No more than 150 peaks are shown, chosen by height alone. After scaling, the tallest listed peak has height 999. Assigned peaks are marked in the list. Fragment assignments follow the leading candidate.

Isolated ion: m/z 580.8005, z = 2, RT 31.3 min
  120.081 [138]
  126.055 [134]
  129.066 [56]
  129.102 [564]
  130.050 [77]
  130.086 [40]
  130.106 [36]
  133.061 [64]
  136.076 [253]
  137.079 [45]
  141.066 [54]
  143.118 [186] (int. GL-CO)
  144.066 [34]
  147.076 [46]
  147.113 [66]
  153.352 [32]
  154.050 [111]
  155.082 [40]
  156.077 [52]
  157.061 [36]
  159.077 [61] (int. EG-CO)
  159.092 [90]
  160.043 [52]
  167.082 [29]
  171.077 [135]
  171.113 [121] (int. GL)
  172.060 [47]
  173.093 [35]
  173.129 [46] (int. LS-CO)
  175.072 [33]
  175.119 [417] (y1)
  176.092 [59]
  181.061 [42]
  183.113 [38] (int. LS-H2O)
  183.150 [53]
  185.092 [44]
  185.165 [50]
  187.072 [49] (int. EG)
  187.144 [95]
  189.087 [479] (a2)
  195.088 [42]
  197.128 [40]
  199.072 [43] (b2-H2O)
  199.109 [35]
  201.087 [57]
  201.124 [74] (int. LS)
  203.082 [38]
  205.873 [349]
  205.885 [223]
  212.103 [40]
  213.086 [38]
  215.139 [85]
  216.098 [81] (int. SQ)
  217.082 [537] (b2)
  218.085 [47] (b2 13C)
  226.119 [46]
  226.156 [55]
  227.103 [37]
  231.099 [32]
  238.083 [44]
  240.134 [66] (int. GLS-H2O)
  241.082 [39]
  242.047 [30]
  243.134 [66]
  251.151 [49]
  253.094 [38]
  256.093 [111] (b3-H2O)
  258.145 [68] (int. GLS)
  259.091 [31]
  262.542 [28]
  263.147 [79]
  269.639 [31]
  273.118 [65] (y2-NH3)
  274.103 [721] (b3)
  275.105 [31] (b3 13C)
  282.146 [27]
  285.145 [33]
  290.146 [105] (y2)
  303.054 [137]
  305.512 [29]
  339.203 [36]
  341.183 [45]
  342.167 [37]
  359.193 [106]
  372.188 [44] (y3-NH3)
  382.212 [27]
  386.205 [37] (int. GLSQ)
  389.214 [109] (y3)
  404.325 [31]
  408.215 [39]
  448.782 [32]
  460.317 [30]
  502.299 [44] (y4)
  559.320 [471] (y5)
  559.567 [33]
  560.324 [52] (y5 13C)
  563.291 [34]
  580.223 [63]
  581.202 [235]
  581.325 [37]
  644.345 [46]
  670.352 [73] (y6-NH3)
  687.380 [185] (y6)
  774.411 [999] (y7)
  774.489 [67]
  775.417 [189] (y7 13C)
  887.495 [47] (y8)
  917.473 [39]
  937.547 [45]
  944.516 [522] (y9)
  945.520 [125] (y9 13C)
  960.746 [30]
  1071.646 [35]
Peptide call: SEGLSQGLVDR
Match confidence: almost certain
Matched intensity: 53%
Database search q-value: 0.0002
Organism: Homo sapiens
Neutral mass: 1159.586 Da
Specificity: one end was not made by the enzyme
Order not fixed by the main ion series: S1-E2

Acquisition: The origin of the sample is Homo sapiens. The sample: material: organoid conditioned medium; treatment: forskolin; dose: 10 µM; time: 24 h secretion after 5 days differentiation; extract: 10 kDa filtrate, endogenous peptides. Protease used: trypsin. The spectra come from Q Exactive HF, and fragmentation was by HCD.